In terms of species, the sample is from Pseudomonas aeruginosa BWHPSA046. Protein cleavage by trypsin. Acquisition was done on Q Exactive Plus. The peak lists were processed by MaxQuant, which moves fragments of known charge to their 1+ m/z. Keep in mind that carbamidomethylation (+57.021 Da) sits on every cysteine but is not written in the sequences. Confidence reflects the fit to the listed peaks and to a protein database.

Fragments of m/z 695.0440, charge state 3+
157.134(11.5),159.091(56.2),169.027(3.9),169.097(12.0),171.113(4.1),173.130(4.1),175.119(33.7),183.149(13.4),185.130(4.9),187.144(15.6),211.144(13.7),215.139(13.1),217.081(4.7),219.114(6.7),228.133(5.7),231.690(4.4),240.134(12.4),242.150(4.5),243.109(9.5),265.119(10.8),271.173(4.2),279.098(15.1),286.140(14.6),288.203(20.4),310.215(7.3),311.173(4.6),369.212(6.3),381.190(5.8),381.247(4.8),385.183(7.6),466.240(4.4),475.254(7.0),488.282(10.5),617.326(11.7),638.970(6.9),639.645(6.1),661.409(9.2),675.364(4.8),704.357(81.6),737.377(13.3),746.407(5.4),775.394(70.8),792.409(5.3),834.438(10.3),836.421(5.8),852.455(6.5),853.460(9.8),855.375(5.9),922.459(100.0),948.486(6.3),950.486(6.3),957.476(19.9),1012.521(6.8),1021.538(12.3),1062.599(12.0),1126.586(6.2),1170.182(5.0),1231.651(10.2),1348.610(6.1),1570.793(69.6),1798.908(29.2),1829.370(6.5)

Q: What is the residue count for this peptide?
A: Residues: 20.

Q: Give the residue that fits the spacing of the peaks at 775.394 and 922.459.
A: It works out to 147.065, which fits phenylalanine (F) (residue mass 147.068).

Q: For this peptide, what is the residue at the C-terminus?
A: Arginine (R)

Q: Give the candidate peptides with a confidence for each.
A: AANQPLVASPLVFASEAEIR (prob. 0.99)

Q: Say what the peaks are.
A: 171.113 int. VA | 175.119 y1 | 183.149 int. PL-CO | 211.144 int. PL | 217.081 int. SE | 219.114 int. FA | 243.109 int. NQ | 271.173 y2-NH3 | 288.203 y2 | 310.215 int. PLV | 369.212 int. ASPL | 381.247 int. PLVA | 385.183 b4 | 488.282 y4 | 617.326 y5 | 704.357 y6 | 775.394 y7 | 834.438 b9-H2O | 852.455 b9 | 922.459 y8 | 1021.538 y9 | 1062.599 b11

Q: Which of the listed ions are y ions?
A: y1, y2, y4, y5, y6, y7, y8 and y9.

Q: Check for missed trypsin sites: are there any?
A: Zero missed sites.